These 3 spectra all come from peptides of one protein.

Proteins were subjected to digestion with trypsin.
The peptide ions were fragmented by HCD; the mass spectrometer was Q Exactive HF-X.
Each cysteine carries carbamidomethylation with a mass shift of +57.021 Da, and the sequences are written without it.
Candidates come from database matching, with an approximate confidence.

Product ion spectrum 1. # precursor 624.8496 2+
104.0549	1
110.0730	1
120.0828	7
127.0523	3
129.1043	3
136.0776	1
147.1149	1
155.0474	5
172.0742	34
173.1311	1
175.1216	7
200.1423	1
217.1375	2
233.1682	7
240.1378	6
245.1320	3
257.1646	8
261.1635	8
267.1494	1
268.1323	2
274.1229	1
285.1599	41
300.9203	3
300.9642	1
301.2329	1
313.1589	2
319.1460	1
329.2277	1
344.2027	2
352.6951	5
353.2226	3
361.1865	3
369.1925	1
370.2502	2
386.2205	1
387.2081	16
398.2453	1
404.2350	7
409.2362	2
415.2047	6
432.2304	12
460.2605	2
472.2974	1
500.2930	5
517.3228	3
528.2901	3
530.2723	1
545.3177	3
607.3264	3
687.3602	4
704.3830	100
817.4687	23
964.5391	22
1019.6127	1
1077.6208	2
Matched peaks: Imm-F (120.0828), b2-NH3 (155.0474), b2 (172.0742), y1 (175.1216), PF-CO internal (217.1375), LF-CO internal (233.1682), PF internal (245.1320), a3 (257.1646), LF internal (261.1635), b3-H2O (267.1494), b3-NH3 (268.1323), b3 (285.1599), PFV internal (344.2027), y6++ (352.6951), y3 (361.1865), a4 (404.2350), y7++ (409.2362), b4-NH3 (415.2047), b4 (432.2304), y4 (460.2605), a5 (517.3228), b5-NH3 (528.2901), PFVGE internal (530.2723), b5 (545.3177), y5 (607.3264), y6-NH3 (687.3602), y6 (704.3830), y7 (817.4687), y8 (964.5391), y9 (1077.6208)
Assignment: GNLFIPFVGER
Posterior probability: 99%

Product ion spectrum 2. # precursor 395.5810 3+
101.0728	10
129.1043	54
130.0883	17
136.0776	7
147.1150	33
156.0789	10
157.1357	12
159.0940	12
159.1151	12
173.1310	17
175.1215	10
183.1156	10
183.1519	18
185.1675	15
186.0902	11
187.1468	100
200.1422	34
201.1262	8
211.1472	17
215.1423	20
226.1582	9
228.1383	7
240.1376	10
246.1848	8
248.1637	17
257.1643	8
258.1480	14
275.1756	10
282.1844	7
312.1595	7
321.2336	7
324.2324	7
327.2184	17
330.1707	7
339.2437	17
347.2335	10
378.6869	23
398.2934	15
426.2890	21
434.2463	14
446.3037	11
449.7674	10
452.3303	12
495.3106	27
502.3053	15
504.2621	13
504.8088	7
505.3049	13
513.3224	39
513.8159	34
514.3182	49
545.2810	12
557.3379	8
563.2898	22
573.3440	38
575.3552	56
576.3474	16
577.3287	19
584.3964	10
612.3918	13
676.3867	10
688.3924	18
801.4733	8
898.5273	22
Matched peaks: Imm-Q (101.0728), y1-H2O (129.1043), y1-NH3 (130.0883), y1 (147.1150), b5++ (257.1643), y2-NH3 (258.1480), y2 (275.1756), b3 (327.2184), a4 (398.2934), b4 (426.2890), b5-H2O (495.3106), y4 (502.3053), b5 (513.3224), y5 (573.3440), a6 (584.3964), b6 (612.3918)
Assignment: RLGVSVANIQK
Posterior probability: 99%

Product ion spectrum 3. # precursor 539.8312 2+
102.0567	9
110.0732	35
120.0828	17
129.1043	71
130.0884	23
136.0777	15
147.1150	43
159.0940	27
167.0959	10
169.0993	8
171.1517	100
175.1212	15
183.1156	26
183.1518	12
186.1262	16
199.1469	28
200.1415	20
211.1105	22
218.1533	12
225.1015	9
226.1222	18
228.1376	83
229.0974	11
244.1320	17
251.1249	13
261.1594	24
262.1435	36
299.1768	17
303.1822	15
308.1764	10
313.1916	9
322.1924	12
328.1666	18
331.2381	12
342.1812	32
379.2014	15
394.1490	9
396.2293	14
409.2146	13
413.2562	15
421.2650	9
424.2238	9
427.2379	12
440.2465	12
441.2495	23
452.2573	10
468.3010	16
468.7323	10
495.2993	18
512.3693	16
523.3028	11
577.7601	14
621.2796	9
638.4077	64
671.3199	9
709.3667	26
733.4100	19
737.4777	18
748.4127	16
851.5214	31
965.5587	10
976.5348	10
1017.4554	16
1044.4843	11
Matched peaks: Imm-H (110.0732), y1-H2O (129.1043), y1-NH3 (130.0884), y1 (147.1150), a2 (200.1415), b2-NH3 (211.1105), y2 (218.1533), b2 (228.1376), VAH internal (308.1764), NVV internal (313.1916), AHL internal (322.1924), NNV internal (328.1666), y3 (331.2381), b3 (342.1812), a4 (413.2562), VAHL internal (421.2650), b4-NH3 (424.2238), NNVV internal (427.2379), b4 (441.2495), y4 (468.3010), y6 (638.4077), y7 (737.4777), b7 (748.4127), y8 (851.5214), y9 (965.5587)
Assignment: LNNVVAHLAK
Posterior probability: 99%

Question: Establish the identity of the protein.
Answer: UDP-N-acetylmuramoyl-tripeptide--D-alanyl-D-alanine ligase (murF, A0A2X0PWY2, Brochothrix thermosphacta).

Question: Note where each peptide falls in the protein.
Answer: GNLFIPFVGER (38-48), RLGVSVANIQK (296-306), LNNVVAHLAK (445-454).

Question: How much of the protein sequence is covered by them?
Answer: Sequence coverage: 32/454 residues, 7%.